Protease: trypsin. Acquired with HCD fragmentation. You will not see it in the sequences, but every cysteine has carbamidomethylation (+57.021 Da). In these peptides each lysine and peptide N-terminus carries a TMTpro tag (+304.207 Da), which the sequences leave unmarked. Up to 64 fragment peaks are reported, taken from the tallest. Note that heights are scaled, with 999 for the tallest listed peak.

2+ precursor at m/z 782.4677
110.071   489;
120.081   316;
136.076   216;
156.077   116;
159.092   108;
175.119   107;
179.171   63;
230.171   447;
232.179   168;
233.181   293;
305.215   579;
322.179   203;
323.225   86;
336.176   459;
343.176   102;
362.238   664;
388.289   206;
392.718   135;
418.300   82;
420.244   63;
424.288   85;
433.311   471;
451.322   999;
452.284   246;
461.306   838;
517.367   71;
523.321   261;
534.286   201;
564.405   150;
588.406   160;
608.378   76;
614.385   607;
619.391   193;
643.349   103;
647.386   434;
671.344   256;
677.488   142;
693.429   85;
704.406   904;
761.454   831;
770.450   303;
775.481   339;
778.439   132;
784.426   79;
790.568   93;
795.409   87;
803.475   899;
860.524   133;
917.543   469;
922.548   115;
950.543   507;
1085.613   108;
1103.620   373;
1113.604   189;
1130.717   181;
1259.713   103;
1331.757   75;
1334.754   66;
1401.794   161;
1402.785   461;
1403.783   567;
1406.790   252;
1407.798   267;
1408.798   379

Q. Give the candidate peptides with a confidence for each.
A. GVWGVFYK
How sure: 0.90
Other possibilities: none

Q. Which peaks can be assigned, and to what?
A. y1 at 451.32, b4 at 704.41, b5 at 803.48, b2 at 461.31, y3 at 761.45, b1 at 362.24, y2 at 614.39, tag ion at 305.22, b6 at 950.54, a2 at 433.31, y5 at 917.54, b3 at 647.39, y6 at 1103.62, a5 at 775.48, immonium F at 120.08, immonium Y at 136.08, a3 at 619.39, b7 at 1113.60, y4 at 860.52, a6 at 922.55, immonium W at 159.09, a7 at 1085.61, internal VWG at 343.18

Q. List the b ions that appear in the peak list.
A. b1, b2, b3, b4, b5, b6 and b7.

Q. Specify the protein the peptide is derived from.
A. Protein kish-B (TMEM167B, Q9NRX6), residues 40 to 47.